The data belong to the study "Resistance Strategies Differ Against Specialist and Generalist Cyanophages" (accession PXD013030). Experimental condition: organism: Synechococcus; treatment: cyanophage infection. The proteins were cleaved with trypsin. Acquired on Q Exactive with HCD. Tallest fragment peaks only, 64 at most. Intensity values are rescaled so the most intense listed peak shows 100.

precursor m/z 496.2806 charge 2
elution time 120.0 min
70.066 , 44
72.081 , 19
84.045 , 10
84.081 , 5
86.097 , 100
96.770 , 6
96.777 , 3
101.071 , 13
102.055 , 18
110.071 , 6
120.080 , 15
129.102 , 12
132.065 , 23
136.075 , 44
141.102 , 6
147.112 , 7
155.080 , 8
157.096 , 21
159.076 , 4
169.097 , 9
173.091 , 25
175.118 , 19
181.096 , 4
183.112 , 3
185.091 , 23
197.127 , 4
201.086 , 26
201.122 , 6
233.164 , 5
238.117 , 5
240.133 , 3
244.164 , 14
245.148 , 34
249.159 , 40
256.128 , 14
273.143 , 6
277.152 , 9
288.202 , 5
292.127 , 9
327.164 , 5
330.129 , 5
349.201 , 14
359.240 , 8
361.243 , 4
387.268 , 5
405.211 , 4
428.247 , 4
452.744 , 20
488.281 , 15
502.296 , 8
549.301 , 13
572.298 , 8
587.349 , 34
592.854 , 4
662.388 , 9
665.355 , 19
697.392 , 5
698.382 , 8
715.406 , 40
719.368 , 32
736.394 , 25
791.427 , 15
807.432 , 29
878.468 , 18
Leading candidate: IYQVEALR (confidence 0.99)
Modified residues: none
Formula: C45H74N12O13
Calculated monoisotopic mass: 990.5498 Da
Backbone bonds with an ion: 7 of 7
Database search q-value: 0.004
Measured neutral mass: 990.547 Da
Termini: one end was not made by the enzyme
Order not shown by the fragments: none
What each peak is:
| m/z | ion |
|---|---|
| 175.118 | y(1) |
| 288.202 | y(2) |
| 359.240 | y(3) |
| 488.281 | y(4) |
| 587.349 | y(5) |
| 715.406 | y(6) |
| 878.468 | y(7) |
| 277.152 | b(2) |
| 405.211 | b(3) |
| 697.392 | y(6)-18 |
| 698.382 | y(6)-17 |
| 349.201 | y(6)-18^2 |
| 249.159 | a(2) |
| 72.081 | imm. V |
| 84.045 | imm. E-18 |
| 86.097 | imm. L/I |
| 101.071 | imm. Q |
| 102.055 | imm. E |
| 136.075 | imm. Y |